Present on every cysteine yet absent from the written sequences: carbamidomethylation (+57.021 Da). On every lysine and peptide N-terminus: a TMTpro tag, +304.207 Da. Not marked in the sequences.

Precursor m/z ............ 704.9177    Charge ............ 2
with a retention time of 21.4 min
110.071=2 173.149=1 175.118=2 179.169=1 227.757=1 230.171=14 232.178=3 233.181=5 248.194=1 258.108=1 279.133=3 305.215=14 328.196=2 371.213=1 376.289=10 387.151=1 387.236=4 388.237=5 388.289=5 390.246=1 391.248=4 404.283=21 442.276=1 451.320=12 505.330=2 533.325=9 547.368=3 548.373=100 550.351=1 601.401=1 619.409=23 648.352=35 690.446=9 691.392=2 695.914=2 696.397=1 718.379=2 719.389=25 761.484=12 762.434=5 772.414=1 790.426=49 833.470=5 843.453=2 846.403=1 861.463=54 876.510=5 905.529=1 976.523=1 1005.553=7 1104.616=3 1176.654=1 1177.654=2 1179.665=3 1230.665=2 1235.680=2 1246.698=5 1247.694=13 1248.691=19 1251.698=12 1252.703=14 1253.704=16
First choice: VEDAAAPK [99%]
Modifications: only the fixed ones | Calculated mass: 1407.8219 Da | Precursor error: -0.7 ppm | Intensity explained: 72% | Cleavages seen: 7 of 7 | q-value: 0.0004 | Organism: Homo sapiens | Observed mass: 1407.821 Da | Residues whose order the peaks leave open: none
Explained peaks: 451.32: y1+ | 548.37: y2+ | 619.41: y3+ | 690.45: y4+ | 761.48: y5+ | 876.51: y6+ | 1005.55: y7+ | 404.28: b1+ | 533.33: b2+ | 648.35: b3+ | 719.39: b4+ | 790.43: b5+ | 861.46: b6+ | 601.40: y3-H2O+ | 772.41: b5-H2O+ | 843.45: b6-H2O+ | 376.29: a1+ | 505.33: a2+ | 691.39: a4+ | 762.43: a5+ | 833.47: a6+ | 695.91: p-H2O++ | 258.11: internal DAA | 387.15: internal EDAA | 305.22: tag ion

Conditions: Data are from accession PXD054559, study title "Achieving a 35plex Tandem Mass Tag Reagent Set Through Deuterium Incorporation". Sample source (organism): Homo sapiens. Sample details: material: cells. Digestion was done with trypsin. The peptide ions were fragmented by HCD.